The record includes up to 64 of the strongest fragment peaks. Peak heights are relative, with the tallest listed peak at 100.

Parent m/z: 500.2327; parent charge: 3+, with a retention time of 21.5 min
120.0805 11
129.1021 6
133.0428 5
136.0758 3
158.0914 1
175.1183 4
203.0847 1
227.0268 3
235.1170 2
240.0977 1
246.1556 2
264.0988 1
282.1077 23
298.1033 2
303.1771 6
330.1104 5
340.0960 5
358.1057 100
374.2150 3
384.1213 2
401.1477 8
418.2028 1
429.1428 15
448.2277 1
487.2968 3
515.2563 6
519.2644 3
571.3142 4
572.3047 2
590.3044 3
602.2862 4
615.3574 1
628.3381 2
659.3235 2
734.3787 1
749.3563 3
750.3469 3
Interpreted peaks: 175.1183 y(1) +R; 246.1556 y(2) +A; 303.1771 y(3) +G; 418.2028 y(4) +D; 515.2563 y(5) +P; 602.2862 y(6) +S; 749.3563 y(7) +F; 235.1170 b(2) +HP; 448.2277 b(4) +VN; 519.2644 b(5) +A; 590.3044 b(6) +A; 158.0914 y(1)-NH3; 120.0805 imm. F; 133.0428 imm. C(cam)
Sequence: HPVNAAC[Carbamidomethyl]FSPDGAR
Match confidence: high, 99%
Lower-ranked matches: none in contention
PTMs: carbamidomethylation on C7 | Molecular formula: C63H95N21O20S | Theoretical neutral mass: 1497.6783 Da | Precursor mass error: -1.3 ppm | Matched intensity: 21% | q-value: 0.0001 | From protein: DNA damage-binding protein 2 (DDB2, Q92466) | Position in protein: 289-302 | Measured neutral mass: 1497.676 Da

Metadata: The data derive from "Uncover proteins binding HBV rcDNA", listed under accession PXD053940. Organism: Homo sapiens. Experimental condition: strain: HepG2-NTCP-K7; material: cell extract; time: 5 min; extract: streptavidin bead pull-down, urea elution. Digestion was done with trypsin. Precursors were fragmented using HCD; instrument: Orbitrap Exploris 480.